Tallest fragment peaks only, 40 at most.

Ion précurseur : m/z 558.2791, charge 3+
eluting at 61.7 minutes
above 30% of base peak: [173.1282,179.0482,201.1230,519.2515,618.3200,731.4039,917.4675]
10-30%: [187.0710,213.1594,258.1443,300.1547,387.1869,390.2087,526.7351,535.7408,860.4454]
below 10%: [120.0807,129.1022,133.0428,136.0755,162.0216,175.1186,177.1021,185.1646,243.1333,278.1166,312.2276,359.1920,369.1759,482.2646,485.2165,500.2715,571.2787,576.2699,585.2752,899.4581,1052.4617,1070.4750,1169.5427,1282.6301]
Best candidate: KSEHATEGETVILVC(cam)
Estimated probability: 90%
Formula: C70H117N19O26S
Calculated mass: 1671.8138 Da
Precursor error: +1.0 ppm
Share of listed intensity explained: 20%
Cleavages seen: 6 of 14
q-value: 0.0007
Protein match: Basigin (BSG, A0AAA9SSZ2)
Protein positions: 161-175
Measured neutral mass: 1671.815 Da
Specificity: one end was not made by the enzyme
Order not fixed by the main ion series: K1-E9
Explained peaks:
179.0482  y1
278.1166  y2
485.2165  b9^2
1070.4750  b10
535.7408  b10^2
1169.5427  b11
585.2752  b11^2
1282.6301  b12
1052.4617  b10-H2O
526.7351  b10-H2O^2
576.2699  b11-H2O^2
133.0428  imm C(cam)

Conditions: Organism: Bos taurus. The proteins had been digested by trypsin. Spectra were acquired by HCD fragmentation; the instrument was Orbitrap Exploris 480.